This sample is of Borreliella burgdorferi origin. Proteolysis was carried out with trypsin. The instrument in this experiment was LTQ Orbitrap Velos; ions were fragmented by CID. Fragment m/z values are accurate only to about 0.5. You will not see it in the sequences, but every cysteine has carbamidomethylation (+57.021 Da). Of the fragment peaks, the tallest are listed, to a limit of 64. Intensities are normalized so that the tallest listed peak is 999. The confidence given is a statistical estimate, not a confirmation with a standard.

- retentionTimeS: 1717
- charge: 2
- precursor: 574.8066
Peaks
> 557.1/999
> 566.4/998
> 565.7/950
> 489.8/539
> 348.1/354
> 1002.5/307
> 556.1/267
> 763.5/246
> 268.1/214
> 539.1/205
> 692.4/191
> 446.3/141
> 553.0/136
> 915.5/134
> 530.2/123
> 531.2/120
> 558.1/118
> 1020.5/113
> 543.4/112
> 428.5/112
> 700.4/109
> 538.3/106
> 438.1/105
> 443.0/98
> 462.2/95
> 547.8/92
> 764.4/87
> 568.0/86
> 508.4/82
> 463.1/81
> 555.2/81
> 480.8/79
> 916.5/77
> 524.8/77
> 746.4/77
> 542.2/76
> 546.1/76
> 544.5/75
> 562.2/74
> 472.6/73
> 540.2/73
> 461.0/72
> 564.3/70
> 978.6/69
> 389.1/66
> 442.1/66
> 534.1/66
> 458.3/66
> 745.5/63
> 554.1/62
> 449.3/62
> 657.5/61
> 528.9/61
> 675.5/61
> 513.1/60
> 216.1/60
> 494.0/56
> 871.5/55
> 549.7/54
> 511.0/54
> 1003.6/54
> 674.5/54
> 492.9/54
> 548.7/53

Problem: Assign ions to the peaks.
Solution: y_4 at 449.3; y_6 at 692.4; y_7 at 763.5; y_8²⁺ at 446.3; y_9 at 978.6; y_9²⁺ at 489.8; b_7 at 700.4; b_9 at 915.5; b_10 at 1002.5; y_2-H2O at 216.1; y_7-H2O at 745.5; y_7-NH3 at 746.4; p-H2O²⁺ at 565.7; y_7 13C at 764.4; b_9 13C at 916.5; b_10 13C at 1003.6

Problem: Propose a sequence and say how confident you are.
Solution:
  GLSQASRNTSK, confident, 99%

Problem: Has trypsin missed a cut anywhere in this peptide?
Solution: 1, after R7.

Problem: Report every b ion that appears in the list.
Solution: b7, b9 and b10.

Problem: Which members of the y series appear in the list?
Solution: y4, y6, y7, y8 and y9.